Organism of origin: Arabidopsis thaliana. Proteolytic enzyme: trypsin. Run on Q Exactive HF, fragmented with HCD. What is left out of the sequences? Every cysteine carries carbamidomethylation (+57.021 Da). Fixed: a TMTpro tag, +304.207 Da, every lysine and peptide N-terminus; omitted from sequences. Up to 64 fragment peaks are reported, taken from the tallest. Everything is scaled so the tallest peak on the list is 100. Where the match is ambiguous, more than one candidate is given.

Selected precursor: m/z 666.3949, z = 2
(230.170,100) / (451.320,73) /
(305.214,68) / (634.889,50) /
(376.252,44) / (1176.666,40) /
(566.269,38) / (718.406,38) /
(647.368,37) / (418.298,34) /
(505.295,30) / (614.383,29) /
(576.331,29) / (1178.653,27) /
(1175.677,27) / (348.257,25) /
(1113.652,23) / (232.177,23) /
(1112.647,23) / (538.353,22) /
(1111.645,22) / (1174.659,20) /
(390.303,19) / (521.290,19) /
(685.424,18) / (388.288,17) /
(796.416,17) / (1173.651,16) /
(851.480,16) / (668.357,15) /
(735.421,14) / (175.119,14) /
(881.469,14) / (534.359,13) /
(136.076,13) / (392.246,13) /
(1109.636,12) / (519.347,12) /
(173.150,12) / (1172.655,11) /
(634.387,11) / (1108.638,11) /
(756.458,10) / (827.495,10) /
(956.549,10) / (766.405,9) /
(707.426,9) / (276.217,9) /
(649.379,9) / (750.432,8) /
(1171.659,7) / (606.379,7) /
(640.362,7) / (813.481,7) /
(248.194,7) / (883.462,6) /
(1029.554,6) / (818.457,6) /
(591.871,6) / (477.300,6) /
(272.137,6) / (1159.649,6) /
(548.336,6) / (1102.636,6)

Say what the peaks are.
451.320: y1 +K; 614.383: y2 +Y; 685.424: y3 +A; 756.458: y4 +A; 827.495: y5 +A; 376.252: b1 +A; 505.295: b2 +E; 576.331: b3 +A; 647.368: b4 +A; 718.406: b5 +A; 881.469: b6 +Y; 348.257: a1; 477.300: a2; 548.336: a3; 136.076: imm Y; 305.214: cleaved tag

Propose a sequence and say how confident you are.
AEAAAYK
Match confidence: 99%

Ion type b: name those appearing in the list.
b1, b2, b3, b4, b5 and b6.

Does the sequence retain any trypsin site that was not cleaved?
The peptide contains none.